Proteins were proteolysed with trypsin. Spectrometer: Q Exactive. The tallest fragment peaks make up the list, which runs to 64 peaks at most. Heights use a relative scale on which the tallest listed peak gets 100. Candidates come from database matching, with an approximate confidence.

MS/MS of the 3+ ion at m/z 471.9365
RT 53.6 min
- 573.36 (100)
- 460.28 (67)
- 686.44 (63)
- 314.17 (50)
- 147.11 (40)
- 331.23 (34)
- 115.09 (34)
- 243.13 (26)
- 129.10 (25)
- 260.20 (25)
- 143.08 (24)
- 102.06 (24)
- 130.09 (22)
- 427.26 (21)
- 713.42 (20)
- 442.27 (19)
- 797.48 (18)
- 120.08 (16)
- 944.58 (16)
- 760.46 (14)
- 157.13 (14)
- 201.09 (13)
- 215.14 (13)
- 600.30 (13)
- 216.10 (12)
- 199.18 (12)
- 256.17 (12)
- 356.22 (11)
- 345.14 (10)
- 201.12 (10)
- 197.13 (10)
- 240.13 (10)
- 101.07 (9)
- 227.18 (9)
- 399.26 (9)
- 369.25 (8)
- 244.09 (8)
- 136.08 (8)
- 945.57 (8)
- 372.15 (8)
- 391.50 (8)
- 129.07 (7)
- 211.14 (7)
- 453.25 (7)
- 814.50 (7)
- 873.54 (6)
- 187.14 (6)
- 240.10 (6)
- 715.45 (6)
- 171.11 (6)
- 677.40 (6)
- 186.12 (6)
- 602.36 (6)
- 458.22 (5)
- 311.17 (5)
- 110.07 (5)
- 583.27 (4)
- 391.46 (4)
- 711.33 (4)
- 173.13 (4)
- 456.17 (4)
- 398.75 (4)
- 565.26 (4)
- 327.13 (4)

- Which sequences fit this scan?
  AALTNEQIIEAIK, near certain

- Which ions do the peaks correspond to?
  147.11 y1, 260.20 y2, 331.23 y3, 460.28 y4, 573.36 y5, 686.44 y6, 814.50 y7, 143.08 b2, 256.17 b3, 600.30 b6, 129.10 y1-H2O, 130.09 y1-NH3, 442.27 y4-H2O, 797.48 y7-NH3, 398.75 y7-H2O++, 453.25 b5-H2O, 583.27 b6-NH3, 711.33 b7-NH3, 115.09 a2, 187.14 internal LT-CO, 197.13 internal LT-H2O, 199.18 internal II-CO, 201.09 internal EA, 215.14 internal LT, 216.10 internal TN, 227.18 internal II, 243.13 internal IE, 244.09 internal NE, 314.17 internal IEA, 327.13 internal TNE-H2O, 345.14 internal TNE, 356.22 internal IIE, 372.15 internal NEQ, 427.26 internal IIEA, 458.22 internal LTNE, 101.07 imm(Q), 102.06 imm(E)

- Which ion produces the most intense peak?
  The signal at m/z 573.36 is annotated y5: the last 5 residues (IEAIK), charge 1+.

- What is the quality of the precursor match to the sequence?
  Computed m/z 471.9364, giving +0.1 ppm error.

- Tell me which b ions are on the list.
  b2, b3 and b6.

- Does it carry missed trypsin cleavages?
  No missed sites.